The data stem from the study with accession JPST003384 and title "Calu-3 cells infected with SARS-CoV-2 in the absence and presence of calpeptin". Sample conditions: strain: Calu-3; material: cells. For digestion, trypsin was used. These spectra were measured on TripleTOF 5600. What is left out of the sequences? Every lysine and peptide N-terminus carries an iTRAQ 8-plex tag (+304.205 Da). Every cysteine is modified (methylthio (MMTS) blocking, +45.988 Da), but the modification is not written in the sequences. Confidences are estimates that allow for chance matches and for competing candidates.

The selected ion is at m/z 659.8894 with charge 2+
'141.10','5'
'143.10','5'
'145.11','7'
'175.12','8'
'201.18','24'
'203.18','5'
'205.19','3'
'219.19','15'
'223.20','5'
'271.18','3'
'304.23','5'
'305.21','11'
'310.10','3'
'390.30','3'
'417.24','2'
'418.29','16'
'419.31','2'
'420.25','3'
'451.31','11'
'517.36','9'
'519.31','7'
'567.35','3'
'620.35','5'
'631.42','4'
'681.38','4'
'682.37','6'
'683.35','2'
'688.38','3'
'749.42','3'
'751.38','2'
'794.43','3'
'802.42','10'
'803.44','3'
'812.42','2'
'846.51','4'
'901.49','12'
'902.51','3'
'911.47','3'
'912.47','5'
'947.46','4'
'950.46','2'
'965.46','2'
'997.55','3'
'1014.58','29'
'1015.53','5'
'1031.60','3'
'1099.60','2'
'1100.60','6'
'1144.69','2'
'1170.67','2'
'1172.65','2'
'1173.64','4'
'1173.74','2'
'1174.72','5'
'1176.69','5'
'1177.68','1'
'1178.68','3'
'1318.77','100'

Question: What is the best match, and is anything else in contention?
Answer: LVNSQGQLR
Estimated confidence: 99%

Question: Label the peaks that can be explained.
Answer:
1014.58  b7-NH3
418.29  b1
901.49  y8
305.21  intact tag
802.42  y7
517.36  b2
175.12  y1
631.42  b3
846.51  b5
390.30  a1
271.18  y2-NH3
688.38  y6
1144.69  b8

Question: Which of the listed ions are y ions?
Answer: y1, y6, y7 and y8.

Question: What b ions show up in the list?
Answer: b1, b2, b3, b5 and b8.

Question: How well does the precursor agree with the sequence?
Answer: The calculated m/z equals 659.8909; accordingly, the error equals -2.2 ppm.

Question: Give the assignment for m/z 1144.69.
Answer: The signal at m/z 1144.69 is annotated b8: the first 8 residues (LVNSQGQL), charge 1+.